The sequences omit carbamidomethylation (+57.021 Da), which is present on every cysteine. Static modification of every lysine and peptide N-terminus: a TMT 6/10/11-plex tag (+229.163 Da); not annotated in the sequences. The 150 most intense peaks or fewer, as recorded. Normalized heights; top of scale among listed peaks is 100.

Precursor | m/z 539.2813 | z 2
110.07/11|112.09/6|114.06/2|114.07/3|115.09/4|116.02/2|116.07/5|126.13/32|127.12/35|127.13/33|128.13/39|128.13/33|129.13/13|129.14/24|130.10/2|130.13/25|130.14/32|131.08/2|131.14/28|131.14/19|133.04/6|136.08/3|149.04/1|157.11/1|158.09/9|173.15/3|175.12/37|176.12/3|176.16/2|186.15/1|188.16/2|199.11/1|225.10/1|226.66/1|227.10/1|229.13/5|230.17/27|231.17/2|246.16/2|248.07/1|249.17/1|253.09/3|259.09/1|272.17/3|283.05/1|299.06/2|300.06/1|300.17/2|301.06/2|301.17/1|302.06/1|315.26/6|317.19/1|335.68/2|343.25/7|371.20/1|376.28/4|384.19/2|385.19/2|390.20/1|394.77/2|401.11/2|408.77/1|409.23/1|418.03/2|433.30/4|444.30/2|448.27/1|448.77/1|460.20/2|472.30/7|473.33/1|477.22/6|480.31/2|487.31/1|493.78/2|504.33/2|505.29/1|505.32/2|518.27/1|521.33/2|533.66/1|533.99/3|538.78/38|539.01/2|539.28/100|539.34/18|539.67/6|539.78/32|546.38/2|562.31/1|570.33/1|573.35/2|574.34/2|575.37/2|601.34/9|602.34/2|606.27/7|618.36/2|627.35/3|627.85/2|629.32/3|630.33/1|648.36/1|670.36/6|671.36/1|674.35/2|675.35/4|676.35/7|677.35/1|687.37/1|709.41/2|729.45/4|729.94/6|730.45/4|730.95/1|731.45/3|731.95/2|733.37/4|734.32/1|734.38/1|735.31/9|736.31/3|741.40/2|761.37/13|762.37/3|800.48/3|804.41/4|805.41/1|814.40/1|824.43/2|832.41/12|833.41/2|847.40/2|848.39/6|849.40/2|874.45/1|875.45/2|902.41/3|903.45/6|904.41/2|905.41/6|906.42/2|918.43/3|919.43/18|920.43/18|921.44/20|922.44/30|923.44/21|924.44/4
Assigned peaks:
175.12	y1
246.16	y2
317.19	y3
477.22	y4
606.27	y5
735.31	y6
343.25	b1
472.30	b2
601.34	b3
761.37	b4
832.41	b5
903.45	b6
157.11	y1-H2O
158.09	y1-NH3
229.13	y2-NH3
300.17	y3-NH3
460.20	y4-NH3
814.40	b5-H2O
315.26	a1
444.30	a2
573.35	a3
733.37	a4
804.41	a5
875.45	a6
539.28	precursor^2
112.09	immonium R-NH3
133.04	immonium C(cam)
230.17	whole tag
126.13	tag reporter
127.12	tag reporter
127.13	tag reporter
128.13	tag reporter
128.13	tag reporter
129.13	tag reporter
129.14	tag reporter
130.13	tag reporter
130.14	tag reporter
131.14	tag reporter
131.14	tag reporter
176.12	y1 isotope
231.17	whole tag isotope
539.78	precursor^2 isotope
602.34	b3 isotope
734.38	a4 isotope
736.31	y6 isotope
762.37	b4 isotope
805.41	a5 isotope
833.41	b5 isotope
Best hit: IEECAAR
Chance of being right: 0.99
Alternative assignments: none found
PTMs: only the fixed ones
Elemental formula: C41[13C]4H77N12[15N]O15S
Theoretical neutral mass: 1076.5487 Da
Precursor mass error: -0.6 ppm
Backbone bonds with an ion: 6 of 6
Protein's organism: Mus musculus
Neutral mass: 1076.548 Da
Order not shown by the fragments: none

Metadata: Biological source: Mus musculus. Experimental condition: strain: C57BL/6N; sex: male and female mixed in TMT set. Digested with trypsin. Spectra were acquired by HCD fragmentation; the instrument was Orbitrap Exploris 240.